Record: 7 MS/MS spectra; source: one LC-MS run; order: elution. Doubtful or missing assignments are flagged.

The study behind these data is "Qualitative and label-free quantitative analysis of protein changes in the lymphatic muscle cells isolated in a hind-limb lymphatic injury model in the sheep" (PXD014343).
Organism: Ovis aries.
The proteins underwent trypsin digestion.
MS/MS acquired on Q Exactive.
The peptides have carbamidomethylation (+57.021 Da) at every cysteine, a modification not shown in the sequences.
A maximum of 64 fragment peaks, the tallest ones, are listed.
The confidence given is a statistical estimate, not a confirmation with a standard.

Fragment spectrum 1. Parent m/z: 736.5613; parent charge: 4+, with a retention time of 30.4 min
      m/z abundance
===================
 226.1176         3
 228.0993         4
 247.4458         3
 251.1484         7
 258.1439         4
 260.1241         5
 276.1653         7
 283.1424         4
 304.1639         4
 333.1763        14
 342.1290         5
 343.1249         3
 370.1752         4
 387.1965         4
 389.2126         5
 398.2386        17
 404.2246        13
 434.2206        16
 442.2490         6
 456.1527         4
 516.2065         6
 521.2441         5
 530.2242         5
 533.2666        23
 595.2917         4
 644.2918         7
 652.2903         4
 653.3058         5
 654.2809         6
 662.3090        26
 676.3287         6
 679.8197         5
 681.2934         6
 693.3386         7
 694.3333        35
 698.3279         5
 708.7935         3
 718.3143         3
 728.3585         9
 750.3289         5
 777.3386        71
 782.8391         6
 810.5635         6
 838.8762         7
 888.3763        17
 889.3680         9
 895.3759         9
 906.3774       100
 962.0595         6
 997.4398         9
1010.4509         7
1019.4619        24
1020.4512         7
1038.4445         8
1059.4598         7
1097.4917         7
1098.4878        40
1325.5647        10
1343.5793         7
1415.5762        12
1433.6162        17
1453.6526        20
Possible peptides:
  KREEEEEEEGSTMN(+0.98)GSTIEDEEQTR (strong)
Fragment annotation: 276.1653 (y2), 404.2246 (y3), 533.2666 (y4), 662.3090 (y5), 777.3386 (y6), 906.3774 (y7), 1019.4619 (y8), 1059.4598 (b8), 530.2242 (b8++), 1433.6162 (b12), 387.1965 (y3-NH3), 644.2918 (y5-H2O), 888.3763 (y7-H2O), 681.2934 (y12-H2O++), 1415.5762 (b12-H2O), 708.7935 (b12-NH3++)

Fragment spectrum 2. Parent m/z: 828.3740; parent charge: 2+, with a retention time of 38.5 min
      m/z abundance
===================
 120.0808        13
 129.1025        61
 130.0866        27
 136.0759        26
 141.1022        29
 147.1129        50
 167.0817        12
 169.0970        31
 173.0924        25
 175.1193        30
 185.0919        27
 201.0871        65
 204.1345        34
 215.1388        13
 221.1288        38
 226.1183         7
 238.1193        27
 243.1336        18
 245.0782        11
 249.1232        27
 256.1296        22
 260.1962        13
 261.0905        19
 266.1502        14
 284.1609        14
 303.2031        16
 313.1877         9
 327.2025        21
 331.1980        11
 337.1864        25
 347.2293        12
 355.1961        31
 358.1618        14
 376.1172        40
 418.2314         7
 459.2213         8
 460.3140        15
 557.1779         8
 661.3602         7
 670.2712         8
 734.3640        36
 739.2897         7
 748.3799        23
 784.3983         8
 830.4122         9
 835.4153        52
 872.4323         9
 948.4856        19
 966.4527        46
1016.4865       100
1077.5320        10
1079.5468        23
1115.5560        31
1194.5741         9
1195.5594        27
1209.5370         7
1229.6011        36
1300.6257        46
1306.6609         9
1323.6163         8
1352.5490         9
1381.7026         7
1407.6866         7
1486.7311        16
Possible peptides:
  AEMEDLMSSKDDVGK picked at isotope +1 (very strong)
Fragment annotation: 147.1129 (y1), 204.1345 (y2), 303.2031 (y3), 418.2314 (y4), 661.3602 (y6), 748.3799 (y7), 835.4153 (y8), 966.4527 (y9), 1079.5468 (y10), 1194.5741 (y11), 1323.6163 (y12), 201.0871 (b2), 1352.5490 (b12), 129.1025 (y1-H2O), 130.0866 (y1-NH3), 173.0924 (a2), 358.1618 (EDL internal), 376.1172 (MED internal)

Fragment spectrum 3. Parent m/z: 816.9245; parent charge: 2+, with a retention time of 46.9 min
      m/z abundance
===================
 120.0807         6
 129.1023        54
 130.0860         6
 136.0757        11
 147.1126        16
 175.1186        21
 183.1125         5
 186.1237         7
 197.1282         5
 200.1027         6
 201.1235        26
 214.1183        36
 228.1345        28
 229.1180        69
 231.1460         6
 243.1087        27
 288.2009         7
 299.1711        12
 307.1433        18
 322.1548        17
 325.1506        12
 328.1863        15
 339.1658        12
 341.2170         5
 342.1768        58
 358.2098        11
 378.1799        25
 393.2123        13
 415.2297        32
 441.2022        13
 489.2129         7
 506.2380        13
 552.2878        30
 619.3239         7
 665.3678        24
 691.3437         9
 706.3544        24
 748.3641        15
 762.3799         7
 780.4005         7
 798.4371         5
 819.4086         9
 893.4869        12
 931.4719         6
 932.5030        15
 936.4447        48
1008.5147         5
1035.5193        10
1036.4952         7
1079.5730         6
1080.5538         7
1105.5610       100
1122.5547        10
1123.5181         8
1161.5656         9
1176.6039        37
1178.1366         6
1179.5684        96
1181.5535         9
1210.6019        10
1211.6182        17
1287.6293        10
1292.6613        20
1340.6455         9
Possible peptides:
  VEVQAPDIDIHGPGGK picked at isotope +1 (very strong)
Fragment annotation: 147.1126 (y1), 358.2098 (y4), 415.2297 (y5), 552.2878 (y6), 665.3678 (y7), 780.4005 (y8), 893.4869 (y9), 1008.5147 (y10), 1105.5610 (y11), 1176.6039 (y12), 229.1180 (b2), 328.1863 (b3), 1080.5538 (b10), 129.1023 (y1-H2O), 130.0860 (y1-NH3), 186.1237 (y2-H2O), 762.3799 (y8-H2O), 1287.6293 (y13-NH3), 706.3544 (b14-NH3++), 201.1235 (a2), 299.1711 (VQA internal), 691.3437 (PDIDIH internal)

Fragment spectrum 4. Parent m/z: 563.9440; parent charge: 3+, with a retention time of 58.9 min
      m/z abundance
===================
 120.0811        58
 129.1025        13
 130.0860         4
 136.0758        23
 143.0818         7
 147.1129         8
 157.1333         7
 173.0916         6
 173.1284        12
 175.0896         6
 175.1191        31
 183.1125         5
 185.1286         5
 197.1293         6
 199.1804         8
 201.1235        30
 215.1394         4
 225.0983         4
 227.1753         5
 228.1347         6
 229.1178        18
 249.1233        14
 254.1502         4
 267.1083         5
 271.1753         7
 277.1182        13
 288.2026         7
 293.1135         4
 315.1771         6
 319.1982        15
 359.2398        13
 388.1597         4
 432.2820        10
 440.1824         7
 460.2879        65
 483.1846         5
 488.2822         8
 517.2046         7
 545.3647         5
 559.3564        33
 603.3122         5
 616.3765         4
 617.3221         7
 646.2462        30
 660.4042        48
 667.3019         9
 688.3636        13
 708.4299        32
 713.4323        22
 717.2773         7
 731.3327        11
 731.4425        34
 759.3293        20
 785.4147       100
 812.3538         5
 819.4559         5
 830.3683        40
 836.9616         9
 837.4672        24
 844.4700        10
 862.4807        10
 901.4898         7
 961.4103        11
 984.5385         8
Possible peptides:
  YSP(+15.99)EEIAMATVTALR, carrying a sodium ion in place of a proton (+21.982 Da) at an undetermined site (weak)
  YSPEEIAM(+15.99)ATVTALR + a sodium ion in place of a proton (+21.982 Da) (site open) (very weak)
The doubt is over which residue is modified.
Fragment annotation, taking the likeliest candidate: 175.1191 (y1), 288.2026 (y2), 359.2398 (y3), 460.2879 (y4), 559.3564 (y5), 660.4042 (y6), 731.4425 (y7), 862.4807 (y8), 271.1753 (y2-NH3), 713.4323 (y7-H2O), 844.4700 (y8-H2O), 136.0758 (Y immonium)

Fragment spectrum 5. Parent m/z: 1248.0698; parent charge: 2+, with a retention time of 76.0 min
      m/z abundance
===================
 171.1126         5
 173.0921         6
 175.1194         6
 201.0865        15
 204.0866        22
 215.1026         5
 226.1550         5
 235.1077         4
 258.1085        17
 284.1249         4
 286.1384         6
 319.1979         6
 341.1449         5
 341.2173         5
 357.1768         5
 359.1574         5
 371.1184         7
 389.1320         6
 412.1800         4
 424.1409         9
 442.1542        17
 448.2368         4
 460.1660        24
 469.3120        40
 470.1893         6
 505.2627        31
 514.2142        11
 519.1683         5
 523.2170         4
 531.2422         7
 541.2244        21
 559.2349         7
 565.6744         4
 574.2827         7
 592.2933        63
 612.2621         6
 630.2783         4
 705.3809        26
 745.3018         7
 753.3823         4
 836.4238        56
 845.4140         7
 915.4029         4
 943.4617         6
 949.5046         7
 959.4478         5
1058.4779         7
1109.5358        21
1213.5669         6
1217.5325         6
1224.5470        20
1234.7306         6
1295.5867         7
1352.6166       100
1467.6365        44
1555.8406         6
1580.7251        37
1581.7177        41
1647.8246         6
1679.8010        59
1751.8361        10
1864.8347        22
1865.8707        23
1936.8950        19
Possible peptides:
  AEGSDVAN(+0.98)AVLDGADCIMLSGETAK (very strong)
Fragment annotation: 319.1979 (y3), 448.2368 (y4), 505.2627 (y5), 592.2933 (y6), 705.3809 (y7), 836.4238 (y8), 949.5046 (y9), 1109.5358 (y10), 1224.5470 (y11), 1295.5867 (y12), 1352.6166 (y13), 1467.6365 (y14), 1580.7251 (y15), 1679.8010 (y16), 1865.8707 (y18), 1936.8950 (y19), 201.0865 (b2), 258.1085 (b3), 460.1660 (b5), 559.2349 (b6), 630.2783 (b7), 745.3018 (b8), 915.4029 (b10), 574.2827 (y6-H2O), 442.1542 (b5-H2O), 541.2244 (b6-H2O), 612.2621 (b7-H2O), 173.0921 (a2), 531.2422 (a6), 171.1126 (VA internal), 215.1026 (DV internal), 286.1384 (DVA internal), 357.1768 (VAN(+0.98)A internal), 359.1574 (GSDV internal), 389.1320 (EGSD internal), 1581.7177 (y15 13C)

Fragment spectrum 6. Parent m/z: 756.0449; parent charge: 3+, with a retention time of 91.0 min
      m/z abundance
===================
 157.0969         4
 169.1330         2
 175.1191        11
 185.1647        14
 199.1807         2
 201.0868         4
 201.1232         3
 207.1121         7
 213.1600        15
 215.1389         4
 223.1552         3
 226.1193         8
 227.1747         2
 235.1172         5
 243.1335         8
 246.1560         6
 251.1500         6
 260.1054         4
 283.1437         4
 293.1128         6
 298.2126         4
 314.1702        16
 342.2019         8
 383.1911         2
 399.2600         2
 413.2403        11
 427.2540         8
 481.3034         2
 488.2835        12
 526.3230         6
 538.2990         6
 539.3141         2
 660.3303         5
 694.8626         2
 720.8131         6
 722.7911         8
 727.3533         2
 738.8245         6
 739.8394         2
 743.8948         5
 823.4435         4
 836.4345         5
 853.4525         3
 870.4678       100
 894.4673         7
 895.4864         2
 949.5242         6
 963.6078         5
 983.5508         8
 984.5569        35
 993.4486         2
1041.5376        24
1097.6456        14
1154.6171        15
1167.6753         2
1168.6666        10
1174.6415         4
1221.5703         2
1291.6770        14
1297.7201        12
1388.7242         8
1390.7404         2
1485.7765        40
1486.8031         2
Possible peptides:
  MQAQAMIETSPQLNMVGLFR picked at isotope +1 (weak)
Fragment annotation: 175.1191 (y1), 836.4345 (y7), 949.5242 (y8), 1174.6415 (y10), 260.1054 (b2)

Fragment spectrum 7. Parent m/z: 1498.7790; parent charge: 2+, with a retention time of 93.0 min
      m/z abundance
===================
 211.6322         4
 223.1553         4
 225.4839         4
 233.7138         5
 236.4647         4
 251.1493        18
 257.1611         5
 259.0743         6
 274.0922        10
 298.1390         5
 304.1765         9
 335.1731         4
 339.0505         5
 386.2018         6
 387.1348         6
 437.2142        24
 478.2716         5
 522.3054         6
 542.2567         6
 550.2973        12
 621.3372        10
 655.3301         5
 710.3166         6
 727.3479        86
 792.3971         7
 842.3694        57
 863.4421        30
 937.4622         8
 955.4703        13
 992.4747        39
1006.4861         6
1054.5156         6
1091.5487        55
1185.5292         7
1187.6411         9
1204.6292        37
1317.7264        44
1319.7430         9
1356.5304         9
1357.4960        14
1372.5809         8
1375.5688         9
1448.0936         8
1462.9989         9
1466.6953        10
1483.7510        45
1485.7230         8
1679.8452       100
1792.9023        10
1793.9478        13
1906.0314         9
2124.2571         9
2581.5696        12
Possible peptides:
  HIADLAGNAEVILPVPAFNVIN(+0.98)GGSHAGNK (very strong)
Fragment annotation: 727.3479 (y8), 842.3694 (y9), 955.4703 (y10), 1054.5156 (y11), 1483.7510 (y15), 1679.8452 (y17), 1792.9023 (y18), 1906.0314 (y19), 251.1493 (b2), 437.2142 (b4), 550.2973 (b5), 621.3372 (b6), 792.3971 (b8), 863.4421 (b9), 992.4747 (b10), 1091.5487 (b11), 1204.6292 (b12), 1317.7264 (b13), 710.3166 (y8-NH3), 937.4622 (y10-H2O), 1466.6953 (y15-NH3), 304.1765 (b3-H2O), 223.1553 (a2), 522.3054 (a5)